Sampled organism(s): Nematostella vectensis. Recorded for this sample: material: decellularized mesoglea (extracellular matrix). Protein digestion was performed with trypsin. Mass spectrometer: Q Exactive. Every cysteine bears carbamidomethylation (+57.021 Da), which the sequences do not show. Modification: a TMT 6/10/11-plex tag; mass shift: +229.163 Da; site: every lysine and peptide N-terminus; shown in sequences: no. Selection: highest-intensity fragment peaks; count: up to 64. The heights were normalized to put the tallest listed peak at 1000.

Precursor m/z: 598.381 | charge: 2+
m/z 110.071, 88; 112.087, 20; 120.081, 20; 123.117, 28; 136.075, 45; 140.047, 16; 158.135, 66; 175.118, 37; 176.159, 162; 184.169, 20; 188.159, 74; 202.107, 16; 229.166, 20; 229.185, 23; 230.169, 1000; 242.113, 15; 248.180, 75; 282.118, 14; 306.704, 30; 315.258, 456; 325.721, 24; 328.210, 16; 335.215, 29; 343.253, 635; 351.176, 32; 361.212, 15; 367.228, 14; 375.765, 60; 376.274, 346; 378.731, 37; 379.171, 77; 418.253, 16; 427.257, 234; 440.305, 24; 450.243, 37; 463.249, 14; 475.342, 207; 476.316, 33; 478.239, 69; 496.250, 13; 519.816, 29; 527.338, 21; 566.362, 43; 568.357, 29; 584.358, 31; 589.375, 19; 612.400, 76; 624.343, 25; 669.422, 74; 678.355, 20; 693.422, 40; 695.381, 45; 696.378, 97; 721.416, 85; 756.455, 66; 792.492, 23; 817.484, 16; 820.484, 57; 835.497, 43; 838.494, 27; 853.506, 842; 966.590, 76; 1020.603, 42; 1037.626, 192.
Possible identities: {"LPSGHVK": "99%"}
Formula: C49[13C]8H96N12[15N]2O13
Monoisotopic mass: 1194.7490 Da
Matched intensity: 75%
Cleavages seen: 6 of 6
Source protein: VWFA domain-containing protein (NEMVEDRAFT_v1g207953, A7S7E3)
Neutral mass: 1194.747 Da
Stretches of unproven order: none
Ion assignments:
m/z 110.071, 88 = imm H; 112.087, 20 = ?; 120.081, 20 = ?; 123.117, 28 = ?; 136.075, 45 = ?; 140.047, 16 = ?; 158.135, 66 = ?; 175.118, 37 = ?; 176.159, 162 = ?; 184.169, 20 = ?; 188.159, 74 = ?; 202.107, 16 = ?; 229.166, 20 = ?; 229.185, 23 = ?; 230.169, 1000 = whole tag; 242.113, 15 = internal PSG; 248.180, 75 = ?; 282.118, 14 = internal SGH; 306.704, 30 = ?; 315.258, 456 = a1; 325.721, 24 = ?; 328.210, 16 = ?; 335.215, 29 = y4++; 343.253, 635 = b1; 351.176, 32 = ?; 361.212, 15 = b5++; 367.228, 14 = ?; 375.765, 60 = ?; 376.274, 346 = y1; 378.731, 37 = y5++; 379.171, 77 = internal PSGH; 418.253, 16 = y6-H2O++; 427.257, 234 = y6++; 440.305, 24 = b2; 450.243, 37 = ?; 463.249, 14 = ?; 475.342, 207 = y2; 476.316, 33 = ?; 478.239, 69 = internal PSGHV; 496.250, 13 = ?; 519.816, 29 = ?; 527.338, 21 = b3; 566.362, 43 = ?; 568.357, 29 = ?; 584.358, 31 = b4; 589.375, 19 = precursor-H2O++; 612.400, 76 = y3; 624.343, 25 = ?; 669.422, 74 = y4; 678.355, 20 = ?; 693.422, 40 = a5; 695.381, 45 = ?; 696.378, 97 = ?; 721.416, 85 = b5; 756.455, 66 = y5; 792.492, 23 = a6; 817.484, 16 = ?; 820.484, 57 = b6; 835.497, 43 = y6-H2O; 838.494, 27 = ?; 853.506, 842 = y6; 966.590, 76 = ?; 1020.603, 42 = ?; 1037.626, 192 = ?.